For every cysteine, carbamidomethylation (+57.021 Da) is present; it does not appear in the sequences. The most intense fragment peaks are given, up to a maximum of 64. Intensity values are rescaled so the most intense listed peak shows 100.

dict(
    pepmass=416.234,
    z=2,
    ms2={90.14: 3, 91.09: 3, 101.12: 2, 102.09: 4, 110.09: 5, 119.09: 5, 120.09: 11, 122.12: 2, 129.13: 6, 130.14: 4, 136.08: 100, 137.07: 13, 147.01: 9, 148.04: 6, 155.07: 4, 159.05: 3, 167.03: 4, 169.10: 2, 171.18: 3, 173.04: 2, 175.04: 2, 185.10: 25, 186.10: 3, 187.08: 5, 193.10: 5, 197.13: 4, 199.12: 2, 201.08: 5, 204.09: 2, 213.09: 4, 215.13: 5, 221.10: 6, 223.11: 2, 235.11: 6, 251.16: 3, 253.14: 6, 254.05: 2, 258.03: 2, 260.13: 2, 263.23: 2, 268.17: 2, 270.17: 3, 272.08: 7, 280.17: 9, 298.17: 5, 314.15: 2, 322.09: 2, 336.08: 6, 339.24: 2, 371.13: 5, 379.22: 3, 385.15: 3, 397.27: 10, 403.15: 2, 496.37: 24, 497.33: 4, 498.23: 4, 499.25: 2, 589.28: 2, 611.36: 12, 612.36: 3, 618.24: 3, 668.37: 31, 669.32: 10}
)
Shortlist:
- YGDVVLR[Label:13C(6)15N(4)]: almost certain
Formula: C31[13C]6H60N6[15N]4O11
Monoisotopic mass: 830.4526 Da
Intensity explained: 35%
Bond coverage: 6 of 6
Protein match: Transferrin receptor protein 2 (TFR2, Q9UP52)
Observed mass: 830.453 Da
Residues whose order the peaks leave open: none
Explained peaks: 185.10 y1, 298.17 y2, 397.27 y3, 496.37 y4, 611.36 y5, 668.37 y6, 221.10 b2, 336.08 b3, 280.17 y2-H2O, 379.22 y3-H2O, 193.10 a2, 497.33 y4 isotope, 612.36 y5 isotope, 669.32 y6 isotope

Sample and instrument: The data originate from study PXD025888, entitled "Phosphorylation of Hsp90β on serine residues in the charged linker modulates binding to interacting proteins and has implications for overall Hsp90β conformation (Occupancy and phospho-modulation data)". Sample organism: Homo sapiens. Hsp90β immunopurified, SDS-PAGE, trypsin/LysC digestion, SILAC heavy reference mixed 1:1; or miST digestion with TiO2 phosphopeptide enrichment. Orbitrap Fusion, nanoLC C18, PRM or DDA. Instrument | Orbitrap Fusion. Fragments were measured at unit resolution, so match them within 0.5 m/z.